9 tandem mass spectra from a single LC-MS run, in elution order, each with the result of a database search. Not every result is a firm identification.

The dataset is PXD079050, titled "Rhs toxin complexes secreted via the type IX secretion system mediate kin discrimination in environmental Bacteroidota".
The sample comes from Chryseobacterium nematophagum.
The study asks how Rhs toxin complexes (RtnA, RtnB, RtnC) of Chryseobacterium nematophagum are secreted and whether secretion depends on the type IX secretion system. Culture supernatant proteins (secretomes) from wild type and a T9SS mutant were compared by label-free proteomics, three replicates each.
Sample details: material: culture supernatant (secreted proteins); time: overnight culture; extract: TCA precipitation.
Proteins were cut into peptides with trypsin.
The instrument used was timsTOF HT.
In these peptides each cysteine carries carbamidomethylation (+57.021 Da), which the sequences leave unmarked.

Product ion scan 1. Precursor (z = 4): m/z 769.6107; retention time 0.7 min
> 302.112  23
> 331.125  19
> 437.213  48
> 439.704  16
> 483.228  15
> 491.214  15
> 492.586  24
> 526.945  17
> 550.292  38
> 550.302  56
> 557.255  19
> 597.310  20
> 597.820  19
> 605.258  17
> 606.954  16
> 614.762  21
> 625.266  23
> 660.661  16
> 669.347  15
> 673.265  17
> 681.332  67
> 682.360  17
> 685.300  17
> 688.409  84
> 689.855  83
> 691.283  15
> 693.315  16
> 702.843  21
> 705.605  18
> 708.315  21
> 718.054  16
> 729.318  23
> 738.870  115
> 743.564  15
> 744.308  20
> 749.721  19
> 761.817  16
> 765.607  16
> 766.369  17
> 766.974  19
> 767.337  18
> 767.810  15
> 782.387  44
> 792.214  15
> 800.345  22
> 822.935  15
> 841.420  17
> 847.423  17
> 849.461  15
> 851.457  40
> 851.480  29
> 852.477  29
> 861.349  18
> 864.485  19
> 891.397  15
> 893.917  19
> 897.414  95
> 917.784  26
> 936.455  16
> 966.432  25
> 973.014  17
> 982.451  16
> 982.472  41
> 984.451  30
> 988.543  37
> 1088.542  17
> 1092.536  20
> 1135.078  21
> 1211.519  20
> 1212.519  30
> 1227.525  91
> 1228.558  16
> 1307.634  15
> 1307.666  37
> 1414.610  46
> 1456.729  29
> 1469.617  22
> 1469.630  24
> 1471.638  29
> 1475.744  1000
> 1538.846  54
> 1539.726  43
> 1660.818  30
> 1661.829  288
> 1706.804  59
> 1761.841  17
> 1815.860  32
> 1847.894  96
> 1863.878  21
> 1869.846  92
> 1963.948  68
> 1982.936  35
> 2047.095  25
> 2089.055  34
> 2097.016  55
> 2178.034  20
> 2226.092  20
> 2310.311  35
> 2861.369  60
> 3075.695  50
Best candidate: DLHALMTDSQDWWPADFGHYGPLFVR with an M+1 precursor [45%] / DLHALMTDSQ(+0.98)DWWPADFGHYGPLFVR [35%]
Either deamidation, or the instrument picked a heavier isotope.
Marked peaks under the best match:
  1475.74 y13
  1661.83 y14
  1847.89 y15
  897.41 b8
  1227.53 b11
  688.41 y6
  689.86 y12++
  681.33 b6
  550.30 b5
  437.21 b4
  782.39 b7
  988.54 y8
  1307.67 y11
  984.45 b9
  852.48 y7 isotope
  851.48 y7
  966.43 b9-H2O
  492.59 y13+++
  302.11 internal DW
  800.35 b13++
  2178.03 y18
  331.13 internal DSQ
  605.26 b11-H2O++

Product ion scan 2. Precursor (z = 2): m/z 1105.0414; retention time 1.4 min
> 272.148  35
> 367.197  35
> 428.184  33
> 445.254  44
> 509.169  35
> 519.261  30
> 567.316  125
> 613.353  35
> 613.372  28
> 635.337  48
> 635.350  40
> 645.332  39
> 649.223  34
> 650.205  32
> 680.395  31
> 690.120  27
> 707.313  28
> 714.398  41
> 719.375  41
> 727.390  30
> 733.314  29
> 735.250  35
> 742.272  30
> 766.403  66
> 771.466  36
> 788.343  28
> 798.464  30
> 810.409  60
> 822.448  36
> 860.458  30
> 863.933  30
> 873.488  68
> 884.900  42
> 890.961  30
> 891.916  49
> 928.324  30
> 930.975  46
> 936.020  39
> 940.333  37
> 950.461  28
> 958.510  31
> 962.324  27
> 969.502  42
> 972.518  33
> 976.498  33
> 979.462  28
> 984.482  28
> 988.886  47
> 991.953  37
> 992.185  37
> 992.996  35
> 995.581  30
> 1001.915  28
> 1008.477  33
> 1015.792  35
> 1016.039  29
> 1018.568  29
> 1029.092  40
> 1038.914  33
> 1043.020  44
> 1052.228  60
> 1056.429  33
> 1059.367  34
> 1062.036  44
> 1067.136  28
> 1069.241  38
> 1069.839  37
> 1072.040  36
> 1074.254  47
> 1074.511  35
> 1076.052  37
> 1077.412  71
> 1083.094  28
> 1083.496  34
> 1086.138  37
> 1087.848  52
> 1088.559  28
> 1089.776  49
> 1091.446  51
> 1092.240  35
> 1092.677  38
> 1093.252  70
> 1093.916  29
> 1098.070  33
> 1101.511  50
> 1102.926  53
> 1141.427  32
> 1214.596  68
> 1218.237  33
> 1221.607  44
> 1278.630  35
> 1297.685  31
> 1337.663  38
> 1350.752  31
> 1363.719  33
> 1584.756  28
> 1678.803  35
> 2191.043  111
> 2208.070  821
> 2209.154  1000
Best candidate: VQLFFMNN(+0.98)GDAQYLSIYGK [45%] / VQLFFMN(+0.98)NGDAQYLSIYGK [5%]
Marked peaks under the best match:
  567.32 y5
  1214.60 y11
  766.40 b6
  635.35 b5
  367.20 y3
  680.40 y6

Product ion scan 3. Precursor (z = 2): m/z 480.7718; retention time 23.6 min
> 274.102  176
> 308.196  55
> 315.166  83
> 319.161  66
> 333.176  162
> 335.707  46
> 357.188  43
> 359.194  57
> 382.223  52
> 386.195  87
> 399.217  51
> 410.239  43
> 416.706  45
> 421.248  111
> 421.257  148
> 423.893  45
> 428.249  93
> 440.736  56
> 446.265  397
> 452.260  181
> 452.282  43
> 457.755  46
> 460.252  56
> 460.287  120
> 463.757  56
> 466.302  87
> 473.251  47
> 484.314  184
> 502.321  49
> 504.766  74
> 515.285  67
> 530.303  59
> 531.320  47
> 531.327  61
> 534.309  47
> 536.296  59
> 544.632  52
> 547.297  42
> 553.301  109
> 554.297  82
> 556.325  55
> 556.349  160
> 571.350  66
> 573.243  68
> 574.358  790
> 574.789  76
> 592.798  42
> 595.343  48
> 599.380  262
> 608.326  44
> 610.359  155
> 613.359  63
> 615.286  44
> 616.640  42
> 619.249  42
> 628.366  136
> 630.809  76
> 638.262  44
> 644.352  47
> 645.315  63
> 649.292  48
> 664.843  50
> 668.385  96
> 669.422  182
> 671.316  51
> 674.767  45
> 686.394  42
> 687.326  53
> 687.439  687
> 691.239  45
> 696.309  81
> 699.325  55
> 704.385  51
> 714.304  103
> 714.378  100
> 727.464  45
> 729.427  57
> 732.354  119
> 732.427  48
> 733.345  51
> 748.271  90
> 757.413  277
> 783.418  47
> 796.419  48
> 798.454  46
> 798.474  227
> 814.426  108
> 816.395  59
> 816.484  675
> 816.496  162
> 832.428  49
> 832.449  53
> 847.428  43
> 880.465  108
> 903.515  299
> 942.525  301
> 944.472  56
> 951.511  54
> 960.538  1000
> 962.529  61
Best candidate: GSELKLEGK [99%]
PTMs: none
Protein match: Co-chaperonin GroES (groES, A0A3M7L5Y8)
Position in protein: 69-77
Protein's organism: Chryseobacterium nematophagum
Peptide ends: one end was not made by the enzyme
Order not shown by the fragments: none
Marked peaks:
  960.54 precursor
  574.36 y5
  687.44 y6
  816.48 y7
  446.27 y4
  903.52 y8
  757.41 b7
  798.47 y7-H2O
  484.31 internal ELKL
  669.42 y6-H2O
  452.26 y8++
  274.10 b3
  333.18 y3
  556.35 y5-H2O
  610.36 b6-H2O
  628.37 b6
  814.43 b8
  428.25 y4-H2O
  315.17 y3-H2O
  515.29 b5
  796.42 b8-H2O
  335.71 y6-NH3++

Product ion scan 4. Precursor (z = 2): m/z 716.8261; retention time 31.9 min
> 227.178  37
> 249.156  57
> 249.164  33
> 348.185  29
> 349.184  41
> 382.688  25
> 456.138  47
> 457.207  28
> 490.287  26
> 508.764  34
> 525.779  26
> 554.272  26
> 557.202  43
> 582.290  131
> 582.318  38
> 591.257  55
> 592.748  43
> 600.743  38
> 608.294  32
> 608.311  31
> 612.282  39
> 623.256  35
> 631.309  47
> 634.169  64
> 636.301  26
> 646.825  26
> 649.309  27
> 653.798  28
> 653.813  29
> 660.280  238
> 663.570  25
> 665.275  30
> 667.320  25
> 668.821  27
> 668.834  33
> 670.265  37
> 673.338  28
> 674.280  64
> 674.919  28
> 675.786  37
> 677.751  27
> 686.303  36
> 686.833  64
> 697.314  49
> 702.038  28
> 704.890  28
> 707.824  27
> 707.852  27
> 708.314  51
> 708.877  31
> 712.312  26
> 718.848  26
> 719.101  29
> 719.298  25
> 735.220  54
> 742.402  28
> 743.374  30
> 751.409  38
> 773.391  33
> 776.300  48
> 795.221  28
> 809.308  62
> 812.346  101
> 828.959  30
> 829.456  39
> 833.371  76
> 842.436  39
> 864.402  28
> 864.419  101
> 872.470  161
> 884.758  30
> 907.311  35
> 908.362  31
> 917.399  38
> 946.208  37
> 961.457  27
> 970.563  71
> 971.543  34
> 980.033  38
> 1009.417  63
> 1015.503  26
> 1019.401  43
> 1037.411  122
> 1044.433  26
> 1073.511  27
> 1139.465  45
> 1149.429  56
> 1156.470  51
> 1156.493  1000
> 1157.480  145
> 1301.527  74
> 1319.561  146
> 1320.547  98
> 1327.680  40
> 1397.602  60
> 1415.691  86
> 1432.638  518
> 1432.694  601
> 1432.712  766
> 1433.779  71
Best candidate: LYFT(-18.01)NDDYANSK [80%]
Marked peaks:
  1156.49 y10
  1432.64 precursor
  660.28 y11++
  1319.56 y11
  582.29 y5
  812.35 y7
  1301.53 y11-H2O
  1009.42 y9
  249.16 a2
  708.31 precursor-NH3++
  697.31 y6
  1139.47 y10-NH3
  908.36 y8-H2O
  348.19 y3
  707.82 precursor-H2O++
  719.30 b6-NH3

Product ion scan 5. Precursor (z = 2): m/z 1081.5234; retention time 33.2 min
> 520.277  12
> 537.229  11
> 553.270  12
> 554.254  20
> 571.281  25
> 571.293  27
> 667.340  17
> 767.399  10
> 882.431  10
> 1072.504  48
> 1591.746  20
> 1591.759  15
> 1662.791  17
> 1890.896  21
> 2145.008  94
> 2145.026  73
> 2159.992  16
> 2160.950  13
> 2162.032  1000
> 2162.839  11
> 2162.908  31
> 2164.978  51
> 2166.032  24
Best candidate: GTINNAPVDFNNTHFSTANK [90%]
PTMs: none
Peptide ends: one end was not made by the enzyme
Order not shown by the fragments: G1-I3, P7-V8, F10-H14, S16-K20
Marked peaks:
  2162.03 precursor
  1072.50 precursor-H2O++
  571.28 b6
  1890.90 y17
  554.25 b6-NH3
  1591.75 y14
  667.34 y6
  1662.79 y15
  553.27 b6-H2O
  520.28 y5
  767.40 b8
  882.43 b9

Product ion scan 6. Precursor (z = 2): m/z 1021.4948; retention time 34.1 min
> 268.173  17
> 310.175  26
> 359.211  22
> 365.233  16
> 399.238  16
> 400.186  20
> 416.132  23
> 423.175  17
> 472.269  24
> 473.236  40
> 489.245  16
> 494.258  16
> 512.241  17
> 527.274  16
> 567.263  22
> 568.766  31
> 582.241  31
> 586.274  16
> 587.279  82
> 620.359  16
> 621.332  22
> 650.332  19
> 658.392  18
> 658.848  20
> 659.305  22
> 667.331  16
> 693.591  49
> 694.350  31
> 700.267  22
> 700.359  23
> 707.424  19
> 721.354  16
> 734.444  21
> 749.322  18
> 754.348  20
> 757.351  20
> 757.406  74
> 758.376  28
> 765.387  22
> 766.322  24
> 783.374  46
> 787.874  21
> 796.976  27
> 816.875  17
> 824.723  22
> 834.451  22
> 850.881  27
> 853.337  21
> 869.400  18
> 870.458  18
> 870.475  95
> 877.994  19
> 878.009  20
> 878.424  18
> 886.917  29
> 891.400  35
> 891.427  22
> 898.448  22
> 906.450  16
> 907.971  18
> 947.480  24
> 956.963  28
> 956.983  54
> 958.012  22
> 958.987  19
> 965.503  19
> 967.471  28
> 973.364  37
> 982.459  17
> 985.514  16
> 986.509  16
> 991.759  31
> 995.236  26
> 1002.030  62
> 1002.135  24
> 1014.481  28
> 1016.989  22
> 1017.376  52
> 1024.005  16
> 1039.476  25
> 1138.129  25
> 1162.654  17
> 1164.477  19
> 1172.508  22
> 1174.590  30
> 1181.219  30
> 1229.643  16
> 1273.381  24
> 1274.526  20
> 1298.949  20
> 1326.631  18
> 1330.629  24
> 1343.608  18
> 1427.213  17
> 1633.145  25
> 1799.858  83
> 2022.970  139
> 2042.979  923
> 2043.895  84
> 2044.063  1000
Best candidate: EVITSHDSSTN(+0.98)GLINYYK [80%]
Marked peaks:
  870.48 y7
  587.28 y4
  473.24 y3
  956.96 y17++
  850.88 y15++
  310.18 y2
  1039.48 b10-H2O
  700.36 y5
  1172.51 b11
  869.40 b8
  667.33 b6
  985.51 y8
  986.51 y8 isotope

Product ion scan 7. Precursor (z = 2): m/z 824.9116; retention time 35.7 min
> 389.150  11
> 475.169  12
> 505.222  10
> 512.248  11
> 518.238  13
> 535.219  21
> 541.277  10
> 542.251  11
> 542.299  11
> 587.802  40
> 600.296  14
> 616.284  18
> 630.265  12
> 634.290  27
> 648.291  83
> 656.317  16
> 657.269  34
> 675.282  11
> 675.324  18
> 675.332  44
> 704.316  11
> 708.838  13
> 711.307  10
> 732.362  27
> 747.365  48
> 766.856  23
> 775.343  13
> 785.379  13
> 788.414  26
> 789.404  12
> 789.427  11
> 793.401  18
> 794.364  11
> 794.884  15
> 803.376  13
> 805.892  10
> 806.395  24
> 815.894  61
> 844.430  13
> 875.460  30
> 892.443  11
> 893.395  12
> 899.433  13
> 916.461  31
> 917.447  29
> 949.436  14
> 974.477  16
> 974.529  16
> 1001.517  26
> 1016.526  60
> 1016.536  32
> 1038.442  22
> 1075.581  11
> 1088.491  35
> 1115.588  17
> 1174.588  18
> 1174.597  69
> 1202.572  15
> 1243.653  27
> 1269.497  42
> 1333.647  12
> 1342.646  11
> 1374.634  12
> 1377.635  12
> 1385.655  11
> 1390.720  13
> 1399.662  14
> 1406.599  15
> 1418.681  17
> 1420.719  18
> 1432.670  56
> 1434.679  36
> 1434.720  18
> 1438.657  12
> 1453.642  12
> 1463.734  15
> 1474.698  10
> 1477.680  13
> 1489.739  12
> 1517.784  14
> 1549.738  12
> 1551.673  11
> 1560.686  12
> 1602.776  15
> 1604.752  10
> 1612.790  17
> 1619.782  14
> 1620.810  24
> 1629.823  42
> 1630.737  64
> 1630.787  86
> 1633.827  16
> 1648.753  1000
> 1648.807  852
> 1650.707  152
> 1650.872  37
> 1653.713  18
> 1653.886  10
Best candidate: MTSAQ(+0.98)VIELGLNDEK [25%]
Marked peaks:
  1648.81 precursor
  815.89 precursor-H2O++
  675.33 y6
  917.45 y8
  732.36 b7
  788.41 y7
  974.48 b9
  600.30 y5-H2O
  1517.78 y14
  899.43 y8-H2O
  505.22 y4

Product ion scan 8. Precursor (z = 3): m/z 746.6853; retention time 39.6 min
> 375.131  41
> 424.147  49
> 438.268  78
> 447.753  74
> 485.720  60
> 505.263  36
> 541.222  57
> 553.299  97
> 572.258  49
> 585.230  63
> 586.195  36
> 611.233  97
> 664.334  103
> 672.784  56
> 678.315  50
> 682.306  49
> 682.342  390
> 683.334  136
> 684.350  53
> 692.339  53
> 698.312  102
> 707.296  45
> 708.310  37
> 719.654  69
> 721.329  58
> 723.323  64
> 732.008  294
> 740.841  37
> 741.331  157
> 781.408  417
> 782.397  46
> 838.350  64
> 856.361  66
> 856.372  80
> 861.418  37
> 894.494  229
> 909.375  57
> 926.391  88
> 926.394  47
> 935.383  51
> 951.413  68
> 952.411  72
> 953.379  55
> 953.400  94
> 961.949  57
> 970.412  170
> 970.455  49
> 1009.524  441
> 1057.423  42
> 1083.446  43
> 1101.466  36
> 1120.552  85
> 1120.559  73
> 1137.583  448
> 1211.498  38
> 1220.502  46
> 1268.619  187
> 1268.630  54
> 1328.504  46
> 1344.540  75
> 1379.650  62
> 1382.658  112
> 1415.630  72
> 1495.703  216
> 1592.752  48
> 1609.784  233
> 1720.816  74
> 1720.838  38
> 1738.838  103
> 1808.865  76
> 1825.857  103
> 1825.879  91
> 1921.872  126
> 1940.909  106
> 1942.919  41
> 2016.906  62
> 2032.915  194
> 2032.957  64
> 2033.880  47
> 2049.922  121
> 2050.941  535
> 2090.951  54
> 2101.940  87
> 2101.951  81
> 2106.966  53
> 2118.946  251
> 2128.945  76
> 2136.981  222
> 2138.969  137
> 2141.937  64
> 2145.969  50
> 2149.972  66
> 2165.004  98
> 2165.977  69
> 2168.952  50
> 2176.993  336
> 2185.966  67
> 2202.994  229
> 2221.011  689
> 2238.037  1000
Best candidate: unassigned

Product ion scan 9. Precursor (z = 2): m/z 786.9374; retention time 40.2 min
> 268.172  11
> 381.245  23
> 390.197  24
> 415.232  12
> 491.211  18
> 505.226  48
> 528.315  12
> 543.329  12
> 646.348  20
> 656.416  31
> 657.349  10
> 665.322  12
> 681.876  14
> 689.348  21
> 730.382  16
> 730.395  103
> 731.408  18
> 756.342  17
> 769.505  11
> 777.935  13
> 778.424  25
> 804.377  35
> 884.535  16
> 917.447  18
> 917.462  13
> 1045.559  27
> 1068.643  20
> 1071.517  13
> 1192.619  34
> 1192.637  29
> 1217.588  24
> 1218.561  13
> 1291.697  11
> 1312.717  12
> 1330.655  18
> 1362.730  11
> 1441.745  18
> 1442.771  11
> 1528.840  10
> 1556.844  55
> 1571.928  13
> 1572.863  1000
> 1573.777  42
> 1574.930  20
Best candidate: IPAVFKIDALN(+0.98)ENK [98%]
PTMs: deamidation on N11
Protein match: Beta-lactoglobulin (LGB, P02754)
Position in protein: 94-107
Protein's organism: Bos taurus
Order not shown by the fragments: A9-L10, N13-K14
Marked peaks:
  1572.86 precursor
  730.40 y13++
  505.23 y4
  804.38 y7
  1192.62 y10
  656.42 b6
  1045.56 y9
  778.42 precursor-NH3++
  390.20 y3
  381.25 b4
  689.35 y6
  1068.64 b10
  646.35 y11++
  1441.75 y13-H2O
  884.54 b8
  681.88 y12++
  777.94 precursor-H2O++
  917.46 y8
  528.32 b5
  415.23 internal PAVF
  543.33 internal PAVFK
  1312.72 b12
  1291.70 y11
  769.51 b7
  1442.77 y13-NH3
  1362.73 y12